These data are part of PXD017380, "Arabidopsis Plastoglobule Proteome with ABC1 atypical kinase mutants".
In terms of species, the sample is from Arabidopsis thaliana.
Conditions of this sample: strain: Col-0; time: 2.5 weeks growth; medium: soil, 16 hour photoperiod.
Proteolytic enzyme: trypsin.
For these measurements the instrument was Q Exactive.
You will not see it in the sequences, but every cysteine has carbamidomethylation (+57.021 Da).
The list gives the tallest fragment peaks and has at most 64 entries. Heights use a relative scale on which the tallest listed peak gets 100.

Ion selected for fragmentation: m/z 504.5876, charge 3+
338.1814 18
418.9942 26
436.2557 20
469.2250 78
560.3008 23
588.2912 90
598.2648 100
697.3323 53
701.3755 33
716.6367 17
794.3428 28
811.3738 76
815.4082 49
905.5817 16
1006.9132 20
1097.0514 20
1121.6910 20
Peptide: AGHPPGAINVEMYR
Match confidence: strong, 90%
Close rivals: none
Mods: none | Molecular formula: C66H102N20O19S | Theoretical neutral mass: 1510.7351 Da | Error: +3.9 ppm | Share of listed intensity explained: 79% | Bonds covered: 6 of 13 | Precursor neutral mass: 1510.741 Da
Fragment assignments:
y2: 338.1814
int(PPGAI): 436.2557
y3: 469.2250
b7: 588.2912
y4: 598.2648
y5: 697.3323
b8: 701.3755
y6-NH3: 794.3428
y6: 811.3738
b9: 815.4082